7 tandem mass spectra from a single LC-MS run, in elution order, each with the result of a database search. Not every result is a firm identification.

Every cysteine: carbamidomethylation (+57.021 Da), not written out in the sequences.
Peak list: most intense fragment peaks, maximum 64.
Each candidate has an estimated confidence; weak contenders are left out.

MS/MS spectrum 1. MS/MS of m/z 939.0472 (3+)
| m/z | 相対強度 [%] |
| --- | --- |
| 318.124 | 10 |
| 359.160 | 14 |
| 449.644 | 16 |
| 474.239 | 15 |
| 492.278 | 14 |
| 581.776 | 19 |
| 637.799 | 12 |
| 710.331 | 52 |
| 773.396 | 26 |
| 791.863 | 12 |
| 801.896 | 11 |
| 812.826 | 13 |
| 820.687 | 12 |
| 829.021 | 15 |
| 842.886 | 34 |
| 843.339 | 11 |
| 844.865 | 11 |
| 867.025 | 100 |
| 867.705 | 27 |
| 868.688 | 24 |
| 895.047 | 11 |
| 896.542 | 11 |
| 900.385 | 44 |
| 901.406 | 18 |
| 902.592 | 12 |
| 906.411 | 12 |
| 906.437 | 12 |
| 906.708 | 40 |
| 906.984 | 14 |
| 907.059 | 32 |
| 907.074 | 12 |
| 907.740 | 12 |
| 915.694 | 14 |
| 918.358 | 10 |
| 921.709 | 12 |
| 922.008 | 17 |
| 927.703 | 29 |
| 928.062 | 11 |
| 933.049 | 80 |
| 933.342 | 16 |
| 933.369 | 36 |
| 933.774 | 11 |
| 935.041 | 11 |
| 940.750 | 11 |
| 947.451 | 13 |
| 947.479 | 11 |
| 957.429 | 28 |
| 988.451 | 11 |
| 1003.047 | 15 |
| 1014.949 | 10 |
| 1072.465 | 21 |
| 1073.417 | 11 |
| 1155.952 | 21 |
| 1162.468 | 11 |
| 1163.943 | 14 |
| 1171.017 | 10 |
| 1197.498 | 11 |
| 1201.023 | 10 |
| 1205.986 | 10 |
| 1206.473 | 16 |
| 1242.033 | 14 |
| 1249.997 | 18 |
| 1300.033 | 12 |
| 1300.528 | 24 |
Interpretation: SETSTS[Phospho]DNTETYQENTSSSGHPTFK
Match probability: 45%
Runners-up: SETST[Phospho]SDNTETYQENTSSSGHPTFK - 25%; SETS[Phospho]TSDNTETYQENTSSSGHPTFK - 5%
Peak identities (best match): 318.12 -> b3; 474.24 -> y9^2+; 492.28 -> y4; 581.78 -> y11^2+; 710.33 -> y13^2+; 773.40 -> y7; 791.86 -> y14^2+; 867.03 -> y23^3+; 933.05 -> precursor-18^3+; 933.37 -> precursor-17^3+; 947.45 -> y9; 957.43 -> y17^2+; 1205.99 -> y21^2+; 1300.03 -> y23^2+; 1300.53 -> y23^2+ isotope

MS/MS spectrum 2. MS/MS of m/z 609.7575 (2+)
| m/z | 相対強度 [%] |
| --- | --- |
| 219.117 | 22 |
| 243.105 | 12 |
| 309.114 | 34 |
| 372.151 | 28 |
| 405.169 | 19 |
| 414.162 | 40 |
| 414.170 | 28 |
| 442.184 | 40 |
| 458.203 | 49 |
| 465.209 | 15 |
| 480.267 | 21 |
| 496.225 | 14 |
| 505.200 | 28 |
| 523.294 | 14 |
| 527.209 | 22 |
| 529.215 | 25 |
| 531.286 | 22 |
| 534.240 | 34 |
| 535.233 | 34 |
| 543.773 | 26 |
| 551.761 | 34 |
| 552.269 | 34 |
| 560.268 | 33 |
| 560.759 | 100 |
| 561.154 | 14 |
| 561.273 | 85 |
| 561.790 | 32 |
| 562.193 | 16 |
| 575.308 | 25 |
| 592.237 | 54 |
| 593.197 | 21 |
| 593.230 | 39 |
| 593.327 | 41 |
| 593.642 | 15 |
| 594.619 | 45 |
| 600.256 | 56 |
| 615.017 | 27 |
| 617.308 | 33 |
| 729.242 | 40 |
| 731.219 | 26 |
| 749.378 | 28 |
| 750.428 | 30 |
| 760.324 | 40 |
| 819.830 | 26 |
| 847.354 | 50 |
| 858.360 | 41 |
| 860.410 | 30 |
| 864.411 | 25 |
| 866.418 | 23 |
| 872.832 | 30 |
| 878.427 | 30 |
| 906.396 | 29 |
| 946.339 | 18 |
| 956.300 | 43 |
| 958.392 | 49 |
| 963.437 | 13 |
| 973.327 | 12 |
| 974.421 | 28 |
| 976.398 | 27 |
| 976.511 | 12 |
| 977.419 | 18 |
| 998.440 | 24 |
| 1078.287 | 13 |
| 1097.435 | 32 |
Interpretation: NQESS[Phospho]FEAVK
Match probability: 85%
Runners-up: NQES[Phospho]SFEAVK - 10%
Explained intensity: 25% | Backbone bonds with an ion: 5 of 9 | Source protein: E3 ubiquitin-protein ligase RNF168 (RNF168, Q8IYW5) | Protein positions: 390-399 | Stretches of unproven order: N1-Q2, F6-A8, V9-K10
Peak identities (best match): 243.11 -> b2; 372.15 -> b3; 560.76 -> precursor-98^2+; 593.33 -> y5; 749.38 -> y7-98; 760.32 -> y6; 847.35 -> y7; 878.43 -> y8-98; 956.30 -> b8-17; 958.39 -> y8-18; 973.33 -> b8; 974.42 -> b9-98; 976.40 -> y8

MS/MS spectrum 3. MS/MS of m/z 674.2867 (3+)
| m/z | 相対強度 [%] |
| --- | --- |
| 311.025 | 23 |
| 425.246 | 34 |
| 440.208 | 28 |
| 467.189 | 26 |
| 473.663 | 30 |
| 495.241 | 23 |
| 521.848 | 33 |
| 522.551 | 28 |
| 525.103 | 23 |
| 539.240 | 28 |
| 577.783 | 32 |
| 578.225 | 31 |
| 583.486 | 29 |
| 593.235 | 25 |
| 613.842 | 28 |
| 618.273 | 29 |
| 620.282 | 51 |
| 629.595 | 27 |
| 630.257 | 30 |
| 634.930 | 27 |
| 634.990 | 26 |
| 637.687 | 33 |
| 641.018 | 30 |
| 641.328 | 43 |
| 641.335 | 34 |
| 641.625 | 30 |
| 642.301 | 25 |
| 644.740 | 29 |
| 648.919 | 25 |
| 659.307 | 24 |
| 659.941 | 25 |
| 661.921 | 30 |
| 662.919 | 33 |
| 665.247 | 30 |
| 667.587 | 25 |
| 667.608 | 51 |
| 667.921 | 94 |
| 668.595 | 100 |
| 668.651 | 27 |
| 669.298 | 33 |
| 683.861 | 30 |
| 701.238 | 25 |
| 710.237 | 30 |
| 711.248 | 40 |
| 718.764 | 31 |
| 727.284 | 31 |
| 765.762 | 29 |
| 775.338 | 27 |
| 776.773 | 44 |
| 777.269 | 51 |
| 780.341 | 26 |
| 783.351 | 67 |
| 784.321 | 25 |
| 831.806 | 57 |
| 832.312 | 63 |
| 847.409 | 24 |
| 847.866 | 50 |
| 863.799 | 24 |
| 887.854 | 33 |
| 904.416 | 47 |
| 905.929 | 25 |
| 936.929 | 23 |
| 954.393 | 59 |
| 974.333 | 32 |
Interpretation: ISYQRDS[Phospho]DENLTDAEGK
Match probability: 40%
Runners-up: ISY[Phospho]QRDSDENLTDAEGK - 35%; IS[Phospho]YQRDSDENLTDAEGK - 10%
Source protein: Cell division cycle-associated protein 2 (CDCA2, Q69YH5) | Protein positions: 204-220
Peak identities (best match): 620.28 -> y6; 641.63 -> precursor-98^3+; 644.74 -> b10^2+; 780.34 -> y14-98^2+; 847.41 -> y8; 954.39 -> y16^2+

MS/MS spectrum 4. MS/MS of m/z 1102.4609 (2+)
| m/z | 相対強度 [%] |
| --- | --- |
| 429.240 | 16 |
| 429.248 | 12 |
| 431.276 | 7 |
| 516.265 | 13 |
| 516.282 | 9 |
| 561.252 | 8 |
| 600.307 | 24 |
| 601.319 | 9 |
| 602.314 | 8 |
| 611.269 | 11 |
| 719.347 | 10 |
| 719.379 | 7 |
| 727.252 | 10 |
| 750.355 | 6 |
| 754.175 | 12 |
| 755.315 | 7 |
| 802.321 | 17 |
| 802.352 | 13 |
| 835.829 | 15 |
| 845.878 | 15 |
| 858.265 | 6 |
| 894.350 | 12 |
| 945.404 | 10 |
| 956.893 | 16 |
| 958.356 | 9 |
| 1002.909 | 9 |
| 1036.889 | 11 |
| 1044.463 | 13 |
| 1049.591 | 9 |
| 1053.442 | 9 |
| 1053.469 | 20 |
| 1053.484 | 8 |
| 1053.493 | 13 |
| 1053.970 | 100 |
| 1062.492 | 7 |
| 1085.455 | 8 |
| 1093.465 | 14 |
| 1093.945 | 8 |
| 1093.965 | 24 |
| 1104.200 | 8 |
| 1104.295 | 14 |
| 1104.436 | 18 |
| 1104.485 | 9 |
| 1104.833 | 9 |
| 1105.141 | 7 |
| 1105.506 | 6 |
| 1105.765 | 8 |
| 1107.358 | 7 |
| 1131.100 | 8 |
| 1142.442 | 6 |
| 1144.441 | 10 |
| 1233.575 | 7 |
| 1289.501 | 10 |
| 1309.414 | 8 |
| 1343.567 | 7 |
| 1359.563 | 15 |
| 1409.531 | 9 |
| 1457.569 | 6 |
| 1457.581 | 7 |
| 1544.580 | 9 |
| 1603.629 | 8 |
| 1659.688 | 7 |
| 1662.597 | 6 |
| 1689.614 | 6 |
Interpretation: LSSEVSGSGS[Phospho]GNFGEEGNPQGK
Match probability: 80%
Runners-up: LSSEVSGS[Phospho]GSGNFGEEGNPQGK - 5%
Source protein: Insulin receptor substrate 4 (IRS4, O14654) | Protein positions: 456-477
Peak identities (best match): 429.25 -> y4; 516.27 -> b5; 600.31 -> y6; 835.83 -> y17-18^2+; 894.35 -> y18^2+; 1044.46 -> b12-98; 1053.47 -> precursor-98^2+; 1062.49 -> y10; 1093.47 -> precursor-18^2+; 1093.95 -> precursor-17^2+; 1093.97 -> precursor-18^2+ isotope; 1142.44 -> b12; 1289.50 -> b13; 1457.57 -> y14; 1544.58 -> y15

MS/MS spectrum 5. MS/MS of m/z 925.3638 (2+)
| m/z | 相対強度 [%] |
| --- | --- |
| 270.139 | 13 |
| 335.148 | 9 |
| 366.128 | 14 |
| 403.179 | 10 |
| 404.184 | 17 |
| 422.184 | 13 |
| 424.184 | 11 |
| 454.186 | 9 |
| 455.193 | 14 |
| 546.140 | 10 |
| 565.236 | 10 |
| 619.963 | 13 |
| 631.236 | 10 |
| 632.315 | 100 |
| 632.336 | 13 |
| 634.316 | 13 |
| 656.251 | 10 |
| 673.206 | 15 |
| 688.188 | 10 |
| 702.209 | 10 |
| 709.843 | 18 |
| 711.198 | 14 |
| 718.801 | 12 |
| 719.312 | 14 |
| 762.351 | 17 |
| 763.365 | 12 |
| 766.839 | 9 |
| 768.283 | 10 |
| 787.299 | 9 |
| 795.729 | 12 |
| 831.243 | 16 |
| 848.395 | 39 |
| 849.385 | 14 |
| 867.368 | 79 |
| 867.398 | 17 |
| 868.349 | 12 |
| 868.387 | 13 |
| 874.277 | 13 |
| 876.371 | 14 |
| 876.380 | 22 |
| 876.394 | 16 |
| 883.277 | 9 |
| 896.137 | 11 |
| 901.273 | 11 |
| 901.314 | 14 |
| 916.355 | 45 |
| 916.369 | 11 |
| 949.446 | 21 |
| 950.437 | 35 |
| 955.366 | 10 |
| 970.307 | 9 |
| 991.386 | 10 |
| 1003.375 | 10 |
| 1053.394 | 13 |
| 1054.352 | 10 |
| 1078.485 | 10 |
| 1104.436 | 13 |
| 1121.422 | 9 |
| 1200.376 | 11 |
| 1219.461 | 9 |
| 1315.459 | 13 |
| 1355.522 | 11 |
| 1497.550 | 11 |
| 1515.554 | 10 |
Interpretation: DSISS[Phospho]DSETSEPLSCR
Match probability: 60%
Runners-up: DSISSDS[Phospho]ETSEPLSCR - 30%; DSIS[Phospho]SDSETSEPLSCR - 5%
Source protein: Lysine-specific demethylase 4A (KDM4A, O75164) | Protein positions: 519-534
Peak identities (best match): 335.15 -> y2; 403.18 -> b4; 422.18 -> y3; 632.32 -> y5; 718.80 -> y13-98^2+; 848.40 -> y7; 876.37 -> precursor-98^2+; 883.28 -> b8-18; 901.27 -> b8; 916.36 -> precursor-18^2+; 949.45 -> y8; 991.39 -> b10-98; 1078.49 -> y9; 1200.38 -> b11-18; 1315.46 -> b12; 1497.55 -> b14-18; 1515.55 -> b14

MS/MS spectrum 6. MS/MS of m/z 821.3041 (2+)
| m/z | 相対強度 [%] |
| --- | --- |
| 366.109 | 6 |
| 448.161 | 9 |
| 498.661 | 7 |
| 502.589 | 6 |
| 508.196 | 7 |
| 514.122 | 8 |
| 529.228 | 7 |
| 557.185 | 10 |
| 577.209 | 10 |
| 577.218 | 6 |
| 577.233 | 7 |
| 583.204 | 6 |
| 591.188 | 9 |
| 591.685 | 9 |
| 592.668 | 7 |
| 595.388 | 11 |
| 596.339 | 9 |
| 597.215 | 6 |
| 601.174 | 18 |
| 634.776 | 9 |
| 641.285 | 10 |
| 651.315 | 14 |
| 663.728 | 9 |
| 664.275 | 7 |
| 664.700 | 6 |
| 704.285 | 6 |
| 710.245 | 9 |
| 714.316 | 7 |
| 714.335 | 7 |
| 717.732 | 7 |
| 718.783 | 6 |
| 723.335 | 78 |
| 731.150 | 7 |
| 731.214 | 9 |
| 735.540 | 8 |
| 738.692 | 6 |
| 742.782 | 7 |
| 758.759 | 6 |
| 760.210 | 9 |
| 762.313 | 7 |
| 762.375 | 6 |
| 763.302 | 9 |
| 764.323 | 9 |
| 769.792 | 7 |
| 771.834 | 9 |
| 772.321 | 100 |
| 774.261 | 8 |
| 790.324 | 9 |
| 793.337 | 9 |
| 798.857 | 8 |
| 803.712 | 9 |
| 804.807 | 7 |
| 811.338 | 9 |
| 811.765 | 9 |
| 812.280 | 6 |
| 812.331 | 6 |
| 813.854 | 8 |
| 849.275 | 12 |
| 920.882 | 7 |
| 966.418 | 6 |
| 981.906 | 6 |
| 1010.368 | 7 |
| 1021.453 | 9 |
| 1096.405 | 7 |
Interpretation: KGS[Phospho]S[Phospho]TDISEDWEK
Match probability: 30%
Runners-up: KGSS[Phospho]T[Phospho]DISEDWEK - 15%; KGS[Phospho]ST[Phospho]DISEDWEK - 15%
Peak identities (best match): 772.32 -> precursor-98^2+; 793.34 -> y6; 849.28 -> b7; 1021.45 -> y8

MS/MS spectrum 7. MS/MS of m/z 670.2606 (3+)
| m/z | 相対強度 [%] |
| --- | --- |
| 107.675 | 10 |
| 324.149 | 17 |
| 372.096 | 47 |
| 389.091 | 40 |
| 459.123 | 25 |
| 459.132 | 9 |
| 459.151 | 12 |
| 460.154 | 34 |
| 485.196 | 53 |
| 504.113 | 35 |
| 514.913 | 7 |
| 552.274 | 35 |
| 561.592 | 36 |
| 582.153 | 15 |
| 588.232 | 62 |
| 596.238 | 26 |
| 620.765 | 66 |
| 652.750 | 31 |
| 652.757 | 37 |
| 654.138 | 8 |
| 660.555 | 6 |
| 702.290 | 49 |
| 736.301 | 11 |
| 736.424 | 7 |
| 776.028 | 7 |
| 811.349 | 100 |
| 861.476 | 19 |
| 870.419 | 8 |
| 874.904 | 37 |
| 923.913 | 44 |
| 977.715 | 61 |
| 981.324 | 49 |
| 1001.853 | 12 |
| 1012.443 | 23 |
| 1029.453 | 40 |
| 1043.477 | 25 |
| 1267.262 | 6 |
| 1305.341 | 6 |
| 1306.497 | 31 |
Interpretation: SGY[Phospho]AFVDCPDEHWAM[Oxidation]K
Match probability: 75%
Runners-up: S[Phospho]GYAFVDCPDEHWAM[Oxidation]K - 15%
Source protein: Insulin-like growth factor 2 mRNA-binding protein 1 (IGF2BP1, Q9NZI8) | Protein positions: 37-52
Peak identities (best match): 372.10 -> GY[Phospho]A internal; 459.12 -> b4; 652.76 -> y10^2+; 702.29 -> y11^2+; 811.35 -> y13^2+; 1029.45 -> y8

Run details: The biological material was derived from Homo sapiens. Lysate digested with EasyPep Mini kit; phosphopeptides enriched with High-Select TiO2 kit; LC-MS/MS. Sample details: strain: HEK293T; material: cell lysate; extract: TiO2 phosphopeptide enrichment. Proteins were proteolysed with trypsin.